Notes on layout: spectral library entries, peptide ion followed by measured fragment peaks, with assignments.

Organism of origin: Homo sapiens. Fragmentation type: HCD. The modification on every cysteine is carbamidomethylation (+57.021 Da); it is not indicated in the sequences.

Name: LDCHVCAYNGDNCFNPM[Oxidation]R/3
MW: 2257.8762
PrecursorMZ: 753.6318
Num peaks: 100
110.071 255 immonium H
120.081 245 immonium F
129.102 194
133.043 283 immonium C(cam)
136.076 994 immonium Y
155.082 112
173.128 121
175.119 361 y1
185.165 94
201.123 127 a2
207.066 67
207.112 88 internal-AY-CO
213.160 102
217.097 64
229.118 98 b2
232.075 61 internal-CA
235.108 65 internal-AY
239.114 65
253.092 94
267.109 145
270.071 97
275.082 91 internal-NC
278.114 118 internal-YN
280.111 96
287.098 126 internal-NGD
298.097 139 internal-CH
338.182 148
341.218 120
355.209 814 y3-CH4SO
376.319 68
379.662 69
383.171 61
390.108 85 internal-DNC
393.156 188 b6++
397.164 101 internal-CHV
412.438 61
413.122 78 internal-DCH
414.213 111
414.676 94
419.207 999 y3
422.148 93 internal-NCF
441.118 64
452.225 65
469.252 402 y4-CH4SO
480.218 122
486.420 79
496.210 110
498.210 169 a4
512.190 150 internal-DCHV
523.197 81
526.206 334 b4
533.250 687 y4
537.272 103
544.216 121
583.342 104
597.282 220 a5
615.796 269
616.319 663 y5-CH4SO
625.274 564 b5
672.214 62
680.318 488 y5
694.296 120
721.158 62
725.204 64
743.256 99
751.370 175
765.330 187
776.351 431 y6-CH4SO
785.306 364 b6
790.789 78
828.344 156 a7
840.342 219 y6
854.359 82
856.344 688 b7
873.357 79
890.390 274 y7-CH4SO
903.471 63
954.381 115 y7
991.399 125
1019.407 364 b8
1041.493 64
1042.718 63
1045.403 112
1062.438 277 y9-CH4SO
1063.422 117
1069.406 89 y8
1075.540 67
1093.511 196
1126.418 109
1133.432 122
1230.570 100
1240.453 66
1286.412 62
1305.475 110
1382.194 61
1691.416 68
1809.359 68
1857.495 61
1938.892 80
1939.143 98
Confidence: very high

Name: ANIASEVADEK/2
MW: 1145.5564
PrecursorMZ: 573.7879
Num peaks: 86
129.103 105 y1-H2O
130.087 39 y1-NH3
141.067 151 internal-AS-H2O
147.114 59 y1
152.035 41
155.119 12
157.134 29 internal-IA-CO
158.093 29 a2
159.077 15 internal-AS
169.062 263 b2-NH3
171.114 10 internal-VA
183.114 19
185.129 29 internal-IA
186.088 999 b2
187.072 14 internal-AD
189.088 11 internal-SE-CO
199.073 12 internal-SE-H2O
200.141 61 internal-NI-CO
209.130 15
217.083 47 internal-SE
222.125 14
228.136 35 internal-NI
229.120 11 internal-EV
237.125 13
240.136 40
245.078 19 internal-DE
246.182 10
254.151 193
257.126 10
258.146 181 y2-H2O
266.115 27
270.110 44 internal-ASE-H2O
271.178 62 a3
276.157 216 y2
280.167 106
281.166 22 b3-H2O
282.146 52 b3-NH3
286.142 26 internal-VAD
288.121 30 internal-ASE
298.141 21 internal-SEV-H2O
299.173 226 b3
300.182 21
308.162 19
309.157 18
316.115 24 internal-ADE
316.152 43 internal-SEV
325.189 83
327.169 12
342.216 11 a4
351.168 12
353.183 30 b4-NH3
359.195 15
369.179 34
370.214 17 b4
373.174 19 y3-H2O
387.191 49 internal-ASEV
391.184 130 y3
397.174 15
412.222 11
415.184 20 internal-EVAD
440.218 21 b5-NH3
444.212 14 y4-H2O
458.227 13
462.222 161 y4
471.264 16
484.207 26
499.300 20
502.216 22
543.284 13 y5-H2O
551.250 11
555.242 21
561.292 175 y5
613.247 15
631.261 11
672.323 30 y6-H2O
684.286 16
690.334 72 y6
702.297 14
724.418 46
759.357 20 y7-H2O
777.367 477 y7
830.393 52 y8-H2O
848.404 496 y8
934.519 17
935.509 16
961.490 126 y9
Confidence: very high

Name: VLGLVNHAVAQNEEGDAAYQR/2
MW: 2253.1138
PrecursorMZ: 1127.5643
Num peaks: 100
110.071 39 immonium H
175.119 155 y1
185.165 54 a2
209.102 36 internal-HA
213.160 92 b2
252.109 78 internal-NH
270.181 280 b3
284.196 48 internal-LGL
286.150 47 y2-NH3
303.177 106 y2
323.146 85 internal-NHA
351.176 39 internal-VNH
355.270 228 a4
369.249 76
383.264 227 b4
422.213 99 internal-VNHA
449.213 47 y3-NH3
454.338 79 a5
466.238 169 y3
482.333 94 b5
493.246 24
497.306 36
521.284 56
537.276 141 y4
551.352 37
579.352 42 b6-NH3
592.320 70
596.377 75 b6
608.314 999 y5
620.348 25
634.367 66
674.361 23
688.411 50
689.439 48
691.387 79
705.436 202 a7
715.422 31 b7-H2O
716.405 48 b7-NH3
723.339 41 y6
733.434 470 b7
759.452 42
776.476 125 a8
780.361 309 y7
787.445 86 b8-NH3
804.471 625 b8
829.875 199 y15++
869.871 34
875.545 97 a9
878.384 52 y16-NH3++
886.516 58 b9-NH3
886.900 267 y16++
887.390 160
903.539 692 b9
909.404 182 y8
927.921 34 y17-NH3++
936.435 137 y17++
974.578 269 b10
991.604 26
992.977 48 y18++
993.462 61
1012.973 51 y19-NH3++
1021.487 310 y19++
1038.446 135 y9
1078.020 71 y20++
1083.509 35
1102.638 162 b11
1104.633 24
1106.551 23
1110.046 91
1118.568 171
1119.053 887 p-NH3++
1135.460 31 y10-NH3
1152.490 327 y10
1216.684 60 b12
1262.542 61 y11-H2O
1263.531 106 y11-NH3
1280.550 302 y11
1282.536 47
1334.569 38 y12-NH3
1345.725 84 b13
1351.585 983 y12
1433.624 31 y13-NH3
1434.633 33 y13-NH3 iso1
1450.654 663 y13
1461.629 23
1474.759 114 b14
1476.745 25
1504.678 33
1521.689 642 y14
1629.786 47 b16-NH3
1646.810 253 b16
1658.752 257 y15
1717.820 49
1718.846 33
1755.774 52 y16-NH3
1772.791 275 y16
1788.888 66 b18
1871.865 62 y17
1951.949 32 b19
2080.014 40 b20
Confidence: very high

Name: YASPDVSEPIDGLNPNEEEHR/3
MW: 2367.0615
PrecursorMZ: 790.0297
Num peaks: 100
175.119 153 y1
183.149 89
185.092 74 internal-SP
187.108 43 internal-VS
201.124 48
207.113 412 a2
212.103 24 internal-NP
213.087 275 internal-PD
235.107 444 b2
242.149 49
260.196 39
261.973 24
276.101 40
282.108 66 internal-SPD-H2O
284.161 45
286.140 51 internal-IDG
300.119 177 internal-SPD
312.152 76 internal-PDV
312.179 109 y2
322.139 161 b3
326.171 164 internal-PID
330.112 44
371.192 52
381.176 51
383.193 48 internal-PIDG
399.185 122 internal-SPDV
411.151 53
441.221 86 y3
446.698 65 y7-H2O++
447.192 22 y7-NH3++
455.704 372 y7++
468.281 39
496.275 23 internal-PIDGL
500.235 44
510.224 38
512.725 107 y8++
513.233 61
528.229 151 internal-PDVSE
531.731 44
570.264 99 y4
597.252 68
597.778 88 y10++
610.321 136 internal-PIDGLN
615.269 95
655.288 49 y11++
677.305 21
681.293 24 y5-H2O
682.984 47 y18+++
683.321 90 y18+++ iso1
689.338 49
699.305 99 y5
706.326 65
706.994 44
711.995 40 y19+++
712.328 95 y19+++ iso1
735.343 25
738.366 44
751.853 88 y13-NH3++
760.361 471 y13++
786.413 22
792.354 44
796.321 24 y6-NH3
813.346 100 y6
816.379 63
824.877 50 y14++
825.396 77
831.355 46 b8-H2O
849.360 54 b8
853.397 80
859.888 40 y15-NH3++
868.397 161 y15++
889.421 23
892.401 64
893.383 70 y7-NH3
910.402 999 y7
917.927 72 y16++
966.945 23
975.446 61 y17++
979.437 23
997.445 59
1002.507 58
1005.490 25
1007.425 45 y8-NH3
1021.418 46
1023.478 53
1023.978 190 y18++
1024.456 596
1035.411 45
1067.488 69 y19++
1135.473 23
1137.548 72
1139.538 23
1177.555 39
1194.547 222 y10
1213.539 23 b12-H2O
1231.543 42 b12
1243.662 92
1309.577 155 y11
1320.529 56
1519.706 253 y13
Confidence: very high

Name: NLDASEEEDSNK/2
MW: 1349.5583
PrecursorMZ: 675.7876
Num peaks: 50
98.024 11
129.102 78 y1-H2O
130.087 13 y1-NH3
138.091 14
141.102 30
147.113 28 y1
155.118 86
159.076 17 internal-AS
183.113 161
187.072 18 internal-DA
200.139 999 a2
201.123 28 internal-LD-CO
211.108 93 b2-NH3
226.118 22
228.134 423 b2
229.118 36 internal-LD
244.128 13 y2-NH3
261.156 42 y2
274.104 13 internal-DAS
284.124 25
308.124 20
309.108 17
325.151 26 b3-H2O
326.132 40 b3-NH3
343.161 150 b3
346.124 15 internal-SEE
348.188 86 y3
351.166 13
356.108 13
369.177 13
379.162 12
397.173 17 b4-NH3
414.199 36 b4
463.215 65 y4
574.246 13 y5-H2O
592.257 64 y5
623.757 21
703.289 20 y6-H2O
721.297 96 y6
776.250 11
832.328 21 y7-H2O
850.342 95 y7
919.357 17 y8-H2O
937.374 220 y8
990.396 15 y9-H2O
1008.412 177 y9
1105.431 40 y10-H2O
1106.418 39 y10-NH3
1123.439 417 y10
1246.501 41
Confidence: very high